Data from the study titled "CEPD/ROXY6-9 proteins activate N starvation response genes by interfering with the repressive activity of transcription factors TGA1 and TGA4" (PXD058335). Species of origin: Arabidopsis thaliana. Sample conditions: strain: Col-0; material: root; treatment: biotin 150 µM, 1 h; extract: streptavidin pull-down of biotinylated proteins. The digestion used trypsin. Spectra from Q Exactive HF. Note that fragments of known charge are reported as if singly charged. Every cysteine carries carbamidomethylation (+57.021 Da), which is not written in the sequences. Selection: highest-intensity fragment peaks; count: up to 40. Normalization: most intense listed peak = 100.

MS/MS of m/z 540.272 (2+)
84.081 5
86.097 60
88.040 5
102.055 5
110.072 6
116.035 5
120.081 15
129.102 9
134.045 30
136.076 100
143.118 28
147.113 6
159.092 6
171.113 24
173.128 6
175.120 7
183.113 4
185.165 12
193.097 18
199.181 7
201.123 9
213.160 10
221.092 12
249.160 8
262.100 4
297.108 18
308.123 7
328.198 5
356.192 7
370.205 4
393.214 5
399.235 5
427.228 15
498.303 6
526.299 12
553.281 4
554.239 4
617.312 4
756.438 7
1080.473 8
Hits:
1. AVAGAGVLSGYD, probability 99%
Formula: C47H74N12O17
What each peak is: 86.10 is immonium L/I; 88.04 is immonium D; 116.04 is y1-H2O; 134.05 is y1; 136.08 is immonium Y; 143.12 is a2; 171.11 is b2; 173.13 is LS-CO internal; 183.11 is LS-H2O internal; 185.17 is VL-CO internal; 193.10 is GY-CO internal; 201.12 is LS internal; 213.16 is VL internal; 221.09 is GY internal; 297.11 is y2; 308.12 is SGY internal; 370.21 is b5; 399.24 is a6; 427.23 is b6; 498.30 is a7; 526.30 is b7; 554.24 is y5